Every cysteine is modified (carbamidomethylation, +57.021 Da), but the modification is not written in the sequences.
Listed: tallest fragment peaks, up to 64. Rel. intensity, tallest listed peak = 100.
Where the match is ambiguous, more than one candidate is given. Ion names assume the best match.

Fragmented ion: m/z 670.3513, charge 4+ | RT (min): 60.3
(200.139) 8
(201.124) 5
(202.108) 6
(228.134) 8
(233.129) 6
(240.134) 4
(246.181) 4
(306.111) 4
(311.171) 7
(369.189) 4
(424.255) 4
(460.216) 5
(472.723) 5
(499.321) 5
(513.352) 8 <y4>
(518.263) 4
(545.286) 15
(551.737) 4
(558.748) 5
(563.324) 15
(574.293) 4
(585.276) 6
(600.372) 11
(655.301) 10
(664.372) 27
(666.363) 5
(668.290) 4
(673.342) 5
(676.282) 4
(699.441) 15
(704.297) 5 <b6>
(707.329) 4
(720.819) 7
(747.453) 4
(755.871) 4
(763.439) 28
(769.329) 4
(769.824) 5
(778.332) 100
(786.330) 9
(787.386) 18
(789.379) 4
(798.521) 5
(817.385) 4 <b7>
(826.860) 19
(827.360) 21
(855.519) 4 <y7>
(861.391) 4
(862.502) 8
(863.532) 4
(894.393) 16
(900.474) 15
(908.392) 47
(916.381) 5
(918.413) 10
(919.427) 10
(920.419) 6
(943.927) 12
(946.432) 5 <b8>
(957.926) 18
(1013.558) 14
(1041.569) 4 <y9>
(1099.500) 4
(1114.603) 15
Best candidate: M(+15.99)RDGDIIEKVTVTYGEDNLIRPK
Probability correct: 0.90
Modified residues: oxidation on M1; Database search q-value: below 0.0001; From protein: peptidylprolyl isomerase (Esi_0201_0031, D8LI28); Organism: Ectocarpus siliculosus; Order not shown by the fragments: M1-I6, K9-Y14, G15-E16, D17-L19, I20-K23

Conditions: Species of origin: Ectocarpus siliculosus. Conditions of this sample: strain: Ec32; material: histones from isolated nuclei; extract: acid-extracted histones, SDS-PAGE gel band, protease digest. The enzyme used for digestion was trypsin. The instrument in this experiment was Q Exactive HF-X; ions were fragmented by HCD.